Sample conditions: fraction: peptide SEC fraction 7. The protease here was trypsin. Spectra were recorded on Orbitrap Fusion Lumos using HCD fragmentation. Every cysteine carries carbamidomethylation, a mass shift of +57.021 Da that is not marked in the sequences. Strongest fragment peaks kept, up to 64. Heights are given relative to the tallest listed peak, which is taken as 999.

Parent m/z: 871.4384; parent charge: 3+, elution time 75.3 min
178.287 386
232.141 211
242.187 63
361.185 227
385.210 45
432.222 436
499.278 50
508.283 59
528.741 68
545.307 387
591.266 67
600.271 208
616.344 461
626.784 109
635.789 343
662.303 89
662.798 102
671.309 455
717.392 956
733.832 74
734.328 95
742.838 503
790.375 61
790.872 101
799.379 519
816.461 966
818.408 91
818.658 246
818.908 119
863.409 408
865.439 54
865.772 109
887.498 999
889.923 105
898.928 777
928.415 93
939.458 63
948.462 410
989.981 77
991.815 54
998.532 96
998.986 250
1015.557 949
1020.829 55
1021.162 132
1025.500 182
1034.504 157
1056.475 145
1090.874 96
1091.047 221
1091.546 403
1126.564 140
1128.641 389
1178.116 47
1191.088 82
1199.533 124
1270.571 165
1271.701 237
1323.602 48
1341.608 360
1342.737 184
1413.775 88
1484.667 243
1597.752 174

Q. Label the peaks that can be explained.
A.
mz,ion
232.141,y2
361.185,y3
432.222,y4
545.307,y5
616.344,y6
717.392,y7
816.461,y8
887.498,y9
1015.557,y10
508.283,y10(2+)
1128.641,y11
1271.701,y12
1342.737,y13
1413.775,y14
671.309,b5
799.379,b6
928.415,b7
1056.475,b8
528.741,b8(2+)
1199.533,b9
600.271,b9(2+)
1270.571,b10
635.789,b10(2+)
1341.608,b11
1484.667,b12
742.838,b12(2+)
1597.752,b13
863.409,b14(2+)
898.928,b15(2+)
948.462,b16(2+)
998.986,b17(2+)
1034.504,b18(2+)
1091.047,b19(2+)
1126.564,b20(2+)
1191.088,b21(2+)
998.532,y10-NH3
499.278,y10-H2O(2+)
1091.546,y20-NH3(2+)
591.266,b9-H2O(2+)
626.784,b10-H2O(2+)
1323.602,b11-H2O
662.303,b11-H2O(2+)
662.798,b11-NH3(2+)
733.832,b12-H2O(2+)
734.328,b12-NH3(2+)
790.375,b13-H2O(2+)
790.872,b13-NH3(2+)
889.923,b15-H2O(2+)
939.458,b16-H2O(2+)
989.981,b17-H2O(2+)
1025.500,b18-H2O(2+)
865.439,parent-H2O(3+)
385.210,int E(+14.02)LQ
865.772,parent-H2O(3+) isotope

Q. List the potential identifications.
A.
1) ERQEQQEQE(+14.02)AAE(+14.02)LQAVTAIAEGR 0.90

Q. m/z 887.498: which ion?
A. That's y9 at m/z 887.498, in other words the last 9 residues (AVTAIAEGR), charge 1+.

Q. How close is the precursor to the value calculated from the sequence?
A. By calculation the m/z is 871.4352, which means an error of +3.7 ppm.

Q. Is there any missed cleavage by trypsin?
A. 1 in total, after R2.